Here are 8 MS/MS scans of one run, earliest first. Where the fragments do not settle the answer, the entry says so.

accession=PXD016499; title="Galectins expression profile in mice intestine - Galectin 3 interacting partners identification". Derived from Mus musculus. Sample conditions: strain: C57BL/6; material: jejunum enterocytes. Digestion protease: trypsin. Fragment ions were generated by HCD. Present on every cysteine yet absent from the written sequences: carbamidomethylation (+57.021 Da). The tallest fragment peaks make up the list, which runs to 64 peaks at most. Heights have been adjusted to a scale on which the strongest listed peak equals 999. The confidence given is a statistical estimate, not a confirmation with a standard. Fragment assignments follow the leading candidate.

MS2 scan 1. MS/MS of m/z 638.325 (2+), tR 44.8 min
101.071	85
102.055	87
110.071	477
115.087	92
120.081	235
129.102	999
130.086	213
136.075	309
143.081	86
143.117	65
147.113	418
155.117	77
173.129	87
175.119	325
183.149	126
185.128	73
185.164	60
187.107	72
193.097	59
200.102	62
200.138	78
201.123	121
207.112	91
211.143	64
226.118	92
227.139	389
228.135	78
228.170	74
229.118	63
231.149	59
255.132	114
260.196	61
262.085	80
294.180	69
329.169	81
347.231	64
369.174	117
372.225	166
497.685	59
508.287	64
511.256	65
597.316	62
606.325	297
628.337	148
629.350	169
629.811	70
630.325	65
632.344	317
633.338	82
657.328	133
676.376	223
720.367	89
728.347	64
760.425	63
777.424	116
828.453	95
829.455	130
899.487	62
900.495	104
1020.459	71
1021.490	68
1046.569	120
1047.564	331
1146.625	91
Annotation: y1-H2O (129.102), y1-NH3 (130.086), y1 (147.113), a2 (227.139), b2 (255.132), y2 (260.196), y3 (347.231), b3 (369.174), y9²⁺ (511.256), prec-CH4SO²⁺ (606.325), prec-NH3²⁺ (629.811), y6 (632.344), y7 (760.425)
Possible identities: {"[Delta:H(2)C(2)]-DLNM[Oxidation]KPGMSLK": 0.80}

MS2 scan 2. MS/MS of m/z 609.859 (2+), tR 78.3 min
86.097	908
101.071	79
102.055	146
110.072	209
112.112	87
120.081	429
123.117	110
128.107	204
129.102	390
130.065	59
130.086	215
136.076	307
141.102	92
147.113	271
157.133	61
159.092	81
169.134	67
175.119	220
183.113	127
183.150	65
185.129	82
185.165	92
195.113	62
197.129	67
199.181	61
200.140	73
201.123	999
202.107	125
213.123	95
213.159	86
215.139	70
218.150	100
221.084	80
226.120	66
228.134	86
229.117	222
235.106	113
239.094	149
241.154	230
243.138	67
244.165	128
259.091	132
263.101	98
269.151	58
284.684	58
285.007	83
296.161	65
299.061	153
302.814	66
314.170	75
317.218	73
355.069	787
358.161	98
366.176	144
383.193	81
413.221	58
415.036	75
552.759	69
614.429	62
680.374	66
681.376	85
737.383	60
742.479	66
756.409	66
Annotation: Imm-L/I (86.097), Imm-Q (101.071), a1 (128.107), y1-H2O (129.102), y1-NH3 (130.086), Imm-Y (136.076), y1 (147.113), a2 (185.129), b2-H2O (195.113), y2-H2O (200.140), y2-NH3 (201.123), b2 (213.123), y2 (218.150), b3-H2O (296.161), b3 (314.170), y3 (317.218), y6 (614.429), y7 (742.479)
Possible identities: {"[Acetyl]-IGTYQLAIVAK": 0.85}
Protein's organism: Mus musculus

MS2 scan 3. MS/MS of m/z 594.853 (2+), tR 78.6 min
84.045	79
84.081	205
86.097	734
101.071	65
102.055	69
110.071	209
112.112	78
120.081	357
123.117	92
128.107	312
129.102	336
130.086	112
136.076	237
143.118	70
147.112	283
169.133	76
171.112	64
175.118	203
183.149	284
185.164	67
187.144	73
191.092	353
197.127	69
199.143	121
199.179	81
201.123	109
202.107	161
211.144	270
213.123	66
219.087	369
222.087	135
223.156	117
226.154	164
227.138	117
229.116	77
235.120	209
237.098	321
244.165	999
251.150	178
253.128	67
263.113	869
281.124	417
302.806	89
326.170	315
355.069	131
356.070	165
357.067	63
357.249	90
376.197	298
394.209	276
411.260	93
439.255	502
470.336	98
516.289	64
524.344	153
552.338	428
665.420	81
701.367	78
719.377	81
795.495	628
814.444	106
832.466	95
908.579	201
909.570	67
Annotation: Imm-K-NH3 (84.081), Imm-L/I (86.097), Imm-H (110.071), y1-H2O (129.102), y1-NH3 (130.086), y1 (147.112), internal-LP-CO (183.149), internal-ID-CO (201.123), internal-LP (211.144), internal-HL-CO (223.156), y2-H2O (226.154), y2-NH3 (227.138), internal-ID (229.116), y2 (244.165), internal-HL (251.150), a2 (253.128), b2-H2O (263.113), b2 (281.124), internal-PID (326.170), y3 (357.249), b3-H2O (376.197), b3 (394.209), internal-LPID (439.255), y4 (470.336), internal-PIDLL (552.338), b6-H2O (701.367), b6 (719.377), y7 (795.495), b7-H2O (814.444), y8 (908.579)
Possible identities: {"[Acetyl]-THLPIDLLPK": 0.85}
Protein's organism: Mus musculus

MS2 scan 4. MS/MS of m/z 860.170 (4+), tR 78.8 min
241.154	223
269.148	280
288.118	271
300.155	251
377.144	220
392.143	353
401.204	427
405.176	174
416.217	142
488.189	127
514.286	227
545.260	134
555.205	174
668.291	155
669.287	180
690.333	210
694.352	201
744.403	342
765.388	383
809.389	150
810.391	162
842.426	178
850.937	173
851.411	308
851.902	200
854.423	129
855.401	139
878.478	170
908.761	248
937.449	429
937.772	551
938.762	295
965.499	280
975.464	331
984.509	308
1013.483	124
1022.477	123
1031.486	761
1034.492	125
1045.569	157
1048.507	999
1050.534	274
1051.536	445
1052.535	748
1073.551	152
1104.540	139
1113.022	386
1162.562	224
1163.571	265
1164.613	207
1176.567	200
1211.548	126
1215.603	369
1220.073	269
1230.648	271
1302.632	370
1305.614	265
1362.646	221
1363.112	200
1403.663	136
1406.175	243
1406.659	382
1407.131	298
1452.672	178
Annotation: internal-TAD (288.118), internal-ADL (300.155), internal-EFD (392.143), b4 (401.204), b5 (514.286), y21³⁺ (851.411), y23³⁺ (908.761), y24³⁺ (937.772), y25³⁺ (975.464), y8-H2O (984.509), y17-H2O²⁺ (1022.477), y17²⁺ (1031.486), y9 (1073.551), y18²⁺ (1113.022), y19²⁺ (1162.562), y20-NH3²⁺ (1211.548), y20²⁺ (1220.073), y23²⁺ (1362.646), y24²⁺ (1406.175)
Possible identities: {"ITADLLSN[Deamidated]GIDVYPQKEFDEDAEDRLVNEK": 0.75}

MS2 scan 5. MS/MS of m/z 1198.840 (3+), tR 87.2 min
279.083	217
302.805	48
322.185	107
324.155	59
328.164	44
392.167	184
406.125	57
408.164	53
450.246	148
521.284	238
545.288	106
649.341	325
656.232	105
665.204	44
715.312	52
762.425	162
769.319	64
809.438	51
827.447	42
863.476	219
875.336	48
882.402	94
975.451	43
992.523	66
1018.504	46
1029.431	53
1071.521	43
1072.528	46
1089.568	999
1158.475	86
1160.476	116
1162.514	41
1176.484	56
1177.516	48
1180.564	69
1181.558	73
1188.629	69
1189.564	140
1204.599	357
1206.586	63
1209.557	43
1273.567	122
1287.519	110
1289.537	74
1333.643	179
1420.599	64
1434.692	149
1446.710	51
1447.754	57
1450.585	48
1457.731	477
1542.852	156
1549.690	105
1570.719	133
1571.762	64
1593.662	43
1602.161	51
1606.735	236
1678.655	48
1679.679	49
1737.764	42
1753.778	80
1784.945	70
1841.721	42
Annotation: y2 (322.185), internal-PPE (324.155), internal-QAQ (328.164), b3 (408.164), y3 (450.246), y4 (521.284), y9²⁺ (545.288), y5 (649.341), internal-PPECGD (656.232), y6 (762.425), y7 (863.476), y8 (992.523), y9-NH3 (1072.528), y9 (1089.568), b10-H2O (1158.475), b10 (1176.484), prec-CH4SO³⁺ (1177.516), y10 (1204.599), y11 (1333.643), b12 (1420.599), y12 (1434.692), y13 (1549.690), y14 (1606.735), y15 (1753.778), b15 (1841.721)
Possible identities: {"MM[Dioxidation]LPPECGDLLMEEYM[Oxidation]GDTEDPETLQAQFR": 0.45, "M[Dioxidation]MLPPECGDLLMEEYM[Oxidation]GDTEDPETLQAQFR": 0.40}
Protein's organism: Mus musculus

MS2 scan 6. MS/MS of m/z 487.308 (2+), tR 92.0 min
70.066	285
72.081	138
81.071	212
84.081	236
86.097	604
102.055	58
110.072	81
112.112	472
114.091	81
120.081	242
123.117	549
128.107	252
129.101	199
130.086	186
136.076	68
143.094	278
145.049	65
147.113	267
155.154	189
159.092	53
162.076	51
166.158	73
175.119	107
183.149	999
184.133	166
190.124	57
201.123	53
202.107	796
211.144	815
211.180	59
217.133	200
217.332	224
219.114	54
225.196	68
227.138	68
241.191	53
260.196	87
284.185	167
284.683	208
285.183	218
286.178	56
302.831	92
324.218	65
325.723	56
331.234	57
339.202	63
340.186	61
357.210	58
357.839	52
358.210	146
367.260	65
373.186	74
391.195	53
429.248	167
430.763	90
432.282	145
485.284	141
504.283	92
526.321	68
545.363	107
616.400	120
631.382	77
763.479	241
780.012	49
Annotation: Imm-K-NH3 (84.081), Imm-L/I (86.097), a1 (112.112), Imm-F (120.081), y1-H2O (129.101), y1-NH3 (130.086), y1 (147.113), a2 (183.149), b2 (211.144), internal-AF (219.114), y2 (260.196), y3 (331.234), internal-AITA (357.210), b3 (358.210), b4 (429.248), y4 (432.282), y5 (545.363), y6 (616.400), y7 (763.479)
Possible identities: {"[Delta:H(2)C(2)]-IAFAITAIK": 0.85}

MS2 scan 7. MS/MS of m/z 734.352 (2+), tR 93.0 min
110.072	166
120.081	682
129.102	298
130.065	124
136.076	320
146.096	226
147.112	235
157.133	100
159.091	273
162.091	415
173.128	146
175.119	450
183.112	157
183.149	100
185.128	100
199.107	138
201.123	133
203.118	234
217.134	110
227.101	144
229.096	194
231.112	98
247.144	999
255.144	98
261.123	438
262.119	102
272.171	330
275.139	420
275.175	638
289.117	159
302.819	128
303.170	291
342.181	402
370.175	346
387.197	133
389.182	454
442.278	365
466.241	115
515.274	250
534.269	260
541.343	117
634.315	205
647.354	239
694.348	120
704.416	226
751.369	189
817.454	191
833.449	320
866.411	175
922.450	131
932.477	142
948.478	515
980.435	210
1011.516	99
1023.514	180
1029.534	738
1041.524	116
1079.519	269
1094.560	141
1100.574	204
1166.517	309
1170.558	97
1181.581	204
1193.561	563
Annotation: Imm-F (120.081), Imm-Y (136.076), y1 (175.119), a2 (247.144), y2-NH3 (255.144), y2 (272.171), b2 (275.139), b3 (389.182), y4 (442.278), y5 (541.343), y6 (704.416), y7 (833.449), y8 (948.478), y9 (1079.519), y10 (1193.561)
Possible identities: {"[Delta:H(2)C(2)]-TFNMDEYVGLPR": 0.75}

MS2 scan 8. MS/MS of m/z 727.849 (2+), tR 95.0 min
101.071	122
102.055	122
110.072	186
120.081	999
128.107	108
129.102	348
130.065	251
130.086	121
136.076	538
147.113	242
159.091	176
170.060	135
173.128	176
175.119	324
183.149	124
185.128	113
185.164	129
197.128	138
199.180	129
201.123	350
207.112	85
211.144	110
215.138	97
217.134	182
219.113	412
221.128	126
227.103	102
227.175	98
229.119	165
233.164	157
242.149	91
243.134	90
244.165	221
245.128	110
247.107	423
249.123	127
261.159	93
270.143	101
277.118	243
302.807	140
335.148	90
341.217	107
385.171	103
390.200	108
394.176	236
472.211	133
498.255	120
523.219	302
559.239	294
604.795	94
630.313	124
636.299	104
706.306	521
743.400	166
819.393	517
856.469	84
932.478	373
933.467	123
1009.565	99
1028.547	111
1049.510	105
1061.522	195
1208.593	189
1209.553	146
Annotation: Imm-E (102.055), Imm-H (110.072), Imm-F (120.081), y1 (175.119), internal-LL-CO (199.180), internal-EL-CO (215.138), a2 (219.113), internal-LL (227.175), internal-LF-CO (233.164), internal-EL (243.134), b2 (247.107), internal-FE-CO (249.123), internal-LF (261.159), internal-FE (277.118), y2 (335.148), internal-FEL (390.200), b3 (394.176), y3 (472.211), b4 (523.219), y4 (559.239), y9²⁺ (604.795), b5 (636.299), y5 (706.306), y6 (819.393), y7 (932.478), y8 (1061.522), y9 (1208.593)
Possible identities: {"[Acetyl]-GFFELLFSHCR": 0.80}